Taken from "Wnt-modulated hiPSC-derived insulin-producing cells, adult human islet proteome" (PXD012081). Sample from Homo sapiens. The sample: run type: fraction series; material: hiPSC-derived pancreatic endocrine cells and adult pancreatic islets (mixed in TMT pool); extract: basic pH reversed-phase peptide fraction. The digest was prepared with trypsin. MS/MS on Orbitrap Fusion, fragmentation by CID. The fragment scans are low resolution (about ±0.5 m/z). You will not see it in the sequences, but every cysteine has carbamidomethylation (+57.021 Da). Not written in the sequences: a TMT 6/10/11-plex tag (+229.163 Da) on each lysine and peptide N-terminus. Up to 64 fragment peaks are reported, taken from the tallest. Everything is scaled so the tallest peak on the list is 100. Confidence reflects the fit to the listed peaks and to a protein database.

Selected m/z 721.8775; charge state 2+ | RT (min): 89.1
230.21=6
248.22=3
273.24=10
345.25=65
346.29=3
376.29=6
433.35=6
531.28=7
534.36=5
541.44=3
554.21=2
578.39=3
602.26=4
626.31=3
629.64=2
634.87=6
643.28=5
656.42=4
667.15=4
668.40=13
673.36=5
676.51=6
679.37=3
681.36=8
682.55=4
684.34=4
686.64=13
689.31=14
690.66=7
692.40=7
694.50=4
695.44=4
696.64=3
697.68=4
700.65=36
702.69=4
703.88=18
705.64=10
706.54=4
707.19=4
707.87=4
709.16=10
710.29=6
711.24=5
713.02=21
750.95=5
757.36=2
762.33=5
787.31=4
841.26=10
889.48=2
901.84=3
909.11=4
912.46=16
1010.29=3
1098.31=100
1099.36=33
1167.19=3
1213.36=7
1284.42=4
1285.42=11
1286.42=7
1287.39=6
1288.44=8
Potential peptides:
* N(deam)WACFTGK: 0.99
Calculated monoisotopic mass: 1441.7430 Da; Backbone bonds with an ion: 7 of 7; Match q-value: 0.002; Species: Homo sapiens
Ions assigned:
y7	1098.31
b1	345.25
y7+i	1099.36
precursor-H2O²⁺	713.02
y6	912.46
y5	841.26
y4	681.36
b2	531.28
y2	433.35
y1	376.29
y3	534.36
b4	762.33
b3	602.26
y4+i	682.55